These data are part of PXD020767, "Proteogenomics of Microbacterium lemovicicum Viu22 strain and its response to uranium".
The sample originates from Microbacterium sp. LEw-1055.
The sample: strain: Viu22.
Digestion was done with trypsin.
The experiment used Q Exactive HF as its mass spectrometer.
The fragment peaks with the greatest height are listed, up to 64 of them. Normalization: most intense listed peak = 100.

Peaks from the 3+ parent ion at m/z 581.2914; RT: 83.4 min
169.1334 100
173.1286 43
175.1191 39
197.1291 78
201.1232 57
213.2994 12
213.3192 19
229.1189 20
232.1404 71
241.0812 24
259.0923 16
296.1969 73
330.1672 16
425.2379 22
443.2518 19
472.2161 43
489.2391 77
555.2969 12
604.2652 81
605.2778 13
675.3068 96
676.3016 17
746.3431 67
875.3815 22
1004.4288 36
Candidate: LSLEPVVEEAADQEGR (confident, 99%)
PTMs: none
Chemical formula: C73H120N20O29
Calculated monoisotopic mass: 1740.8530 Da
Precursor mass error: -0.4 ppm
Matched intensity: 93%
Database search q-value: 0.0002
Observed mass: 1740.852 Da
Order taken from the database: L1-S2, L3-E4, P5-V7, Q13-E14
Peak annotations: internal PV-CO at 169.1334, y(6)+ at 675.3068, y(5)+ at 604.2652, internal PV at 197.1291, y(4)+ at 489.2391, b(3)-H2O+ at 296.1969, y(2)+ at 232.1404, y(7)+ at 746.3431, b(2)+ at 201.1232, a(2)+ at 173.1286, y(4)-NH3+ at 472.2161, y(1)+ at 175.1191, y(9)+ at 1004.4288, internal EE-H2O at 241.0812, y(8)+ at 875.3815, b(4)-H2O+ at 425.2379, internal VE at 229.1189, b(4)+ at 443.2518, internal EE at 259.0923, internal SLE at 330.1672